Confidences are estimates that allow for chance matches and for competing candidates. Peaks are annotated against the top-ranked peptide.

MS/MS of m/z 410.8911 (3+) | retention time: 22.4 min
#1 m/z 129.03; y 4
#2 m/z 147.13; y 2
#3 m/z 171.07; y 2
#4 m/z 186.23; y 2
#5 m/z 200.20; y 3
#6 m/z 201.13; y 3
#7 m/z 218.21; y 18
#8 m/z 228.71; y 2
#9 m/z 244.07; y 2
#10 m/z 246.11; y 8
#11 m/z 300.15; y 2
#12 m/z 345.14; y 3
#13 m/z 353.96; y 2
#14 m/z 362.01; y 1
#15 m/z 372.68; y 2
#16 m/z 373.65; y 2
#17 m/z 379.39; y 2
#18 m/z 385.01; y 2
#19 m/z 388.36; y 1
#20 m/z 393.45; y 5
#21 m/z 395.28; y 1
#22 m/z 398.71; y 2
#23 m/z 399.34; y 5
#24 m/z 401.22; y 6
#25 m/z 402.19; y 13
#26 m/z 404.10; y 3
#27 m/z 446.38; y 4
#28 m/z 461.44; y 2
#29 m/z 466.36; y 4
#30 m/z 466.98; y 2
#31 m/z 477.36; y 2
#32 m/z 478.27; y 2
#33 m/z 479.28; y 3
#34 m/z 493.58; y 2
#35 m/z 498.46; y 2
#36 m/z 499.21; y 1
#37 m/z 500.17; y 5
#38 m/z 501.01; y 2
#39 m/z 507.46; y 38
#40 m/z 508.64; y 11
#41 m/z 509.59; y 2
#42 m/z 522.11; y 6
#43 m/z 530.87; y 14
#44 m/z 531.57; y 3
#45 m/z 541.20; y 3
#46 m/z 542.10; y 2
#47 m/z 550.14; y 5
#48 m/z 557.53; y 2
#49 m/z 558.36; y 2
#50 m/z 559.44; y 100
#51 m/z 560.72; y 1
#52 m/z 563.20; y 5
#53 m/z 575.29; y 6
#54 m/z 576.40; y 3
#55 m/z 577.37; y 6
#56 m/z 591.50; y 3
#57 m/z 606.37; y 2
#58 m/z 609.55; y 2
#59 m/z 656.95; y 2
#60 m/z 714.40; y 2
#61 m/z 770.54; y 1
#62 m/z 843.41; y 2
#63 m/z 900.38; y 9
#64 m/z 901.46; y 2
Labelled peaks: 147.13: y1 +K | 218.21: y2 +A | 345.14: y6++ | 466.36: y8++ +LE | 530.87: y9++ +E | 559.44: y10++ +G | 171.07: b2 +IG | 507.46: b9++ | 200.20: y2-H2O
Likeliest peptide: IGELELDKDAK
How sure: 99%
Modifications: none; Matched intensity: 51%; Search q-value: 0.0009; Neutral mass: 1229.651 Da; Order taken from the database: L4-E5, L6-D9

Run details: Species listed for the study: Acetobacterium wieringae and Anaerotignum neopropionicum DSM 3847. The study asks how a synthetic co-culture of the carboxydotrophic acetogen Acetobacterium wieringae strain JM and the propionigenic Anaerotignum neopropionicum converts carbon monoxide into propionate. Co-cultures grown on CO with acetate were sampled for proteomics at the acetogenic phase (day 4) and at later propionigenic phases (days 11 and 15); gel lanes were cut into slices and measured separately. Conditions of this sample: strain: Acetobacterium wieringae strain JM + Anaerotignum neopropionicum DSM 3847; material: cell pellet; treatment: carbon monoxide with 20 mM acetate; medium: basal medium with 1 mM formate, 0.1 g/L yeast extract, 20 mM acetate, CO/N2/CO2 (50:30:20) headspace; time: day 15; extract: SDS lysate, in-gel trypsin digest; fraction: gel slice 3. The proteins underwent trypsin digestion. The instrument was LTQ Orbitrap, and the fragmentation method was CID. Expect fragment mass errors of up to 0.5 m/z.